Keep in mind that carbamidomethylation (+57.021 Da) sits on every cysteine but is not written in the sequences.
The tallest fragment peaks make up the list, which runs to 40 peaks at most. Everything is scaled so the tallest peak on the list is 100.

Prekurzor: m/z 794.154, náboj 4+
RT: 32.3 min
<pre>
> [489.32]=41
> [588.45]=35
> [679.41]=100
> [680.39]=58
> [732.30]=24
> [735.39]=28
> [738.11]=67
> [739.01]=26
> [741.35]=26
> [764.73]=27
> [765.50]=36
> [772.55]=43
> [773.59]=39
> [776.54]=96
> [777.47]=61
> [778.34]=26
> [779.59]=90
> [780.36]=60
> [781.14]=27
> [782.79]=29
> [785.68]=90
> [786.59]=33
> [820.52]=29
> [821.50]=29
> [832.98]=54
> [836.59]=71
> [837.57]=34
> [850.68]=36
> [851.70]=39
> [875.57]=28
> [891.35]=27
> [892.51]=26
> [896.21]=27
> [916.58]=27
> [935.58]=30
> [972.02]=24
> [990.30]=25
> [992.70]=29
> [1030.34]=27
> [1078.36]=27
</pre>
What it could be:
  GIKENHPDVQINLHCHSTTGVTM[+15.9949]VTLQK, probability 90%
Mods: oxidation on M23; Molecular formula: C134H221N41O44S2; Calculated monoisotopic mass: 3172.5758 Da; Intensity explained: 42%; Backbone bonds with an ion: 11 of 27; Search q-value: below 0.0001; Protein's organism: Cutibacterium granulosum; Measured neutral mass: 3172.587 Da
Peak labels:
489.32 y4
588.45 y5
679.41 b6
680.39 b6 isotope
735.39 y6
776.54 b7
777.47 b7 isotope
836.59 y7
837.57 y7 isotope
891.35 b8
896.21 b24 3+
916.58 y24 3+
935.58 y8
972.02 y17 2+
992.70 y9

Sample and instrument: Taxonomy: Cutibacterium granulosum DSM 20700. The protease here was trypsin. Fragmentation: CID; instrument: Orbitrap Fusion Lumos. Fragments were measured at unit resolution, so match them within 0.5 m/z.